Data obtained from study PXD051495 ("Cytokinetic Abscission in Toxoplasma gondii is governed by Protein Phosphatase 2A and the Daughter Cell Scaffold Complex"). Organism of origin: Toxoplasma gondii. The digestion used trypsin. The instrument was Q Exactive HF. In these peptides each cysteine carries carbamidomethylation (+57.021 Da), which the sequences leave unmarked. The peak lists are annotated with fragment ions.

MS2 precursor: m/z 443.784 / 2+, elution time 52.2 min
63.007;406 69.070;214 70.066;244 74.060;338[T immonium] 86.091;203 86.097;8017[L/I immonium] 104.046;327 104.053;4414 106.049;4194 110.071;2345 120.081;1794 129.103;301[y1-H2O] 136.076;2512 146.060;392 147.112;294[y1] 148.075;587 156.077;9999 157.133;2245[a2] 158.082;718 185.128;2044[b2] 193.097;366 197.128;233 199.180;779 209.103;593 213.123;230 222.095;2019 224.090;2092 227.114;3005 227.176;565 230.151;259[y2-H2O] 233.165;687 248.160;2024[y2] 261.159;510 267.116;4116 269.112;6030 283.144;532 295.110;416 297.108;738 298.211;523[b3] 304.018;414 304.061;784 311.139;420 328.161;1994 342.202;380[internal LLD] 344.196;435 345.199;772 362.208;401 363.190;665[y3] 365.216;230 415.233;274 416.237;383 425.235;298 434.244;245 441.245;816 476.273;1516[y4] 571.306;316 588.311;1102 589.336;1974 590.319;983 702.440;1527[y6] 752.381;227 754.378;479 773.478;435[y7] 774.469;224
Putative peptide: LAILLDTK (confidence 0.99)
Molecular formula: C41H75N9O12; Theoretical neutral mass: 885.5535 Da; Matched intensity: 24%; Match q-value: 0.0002; From protein: Pyruvate kinase (PYKI, A0A125YPV4); Position in protein: 116-123; Species: Toxoplasma gondii; Observed mass: 885.553 Da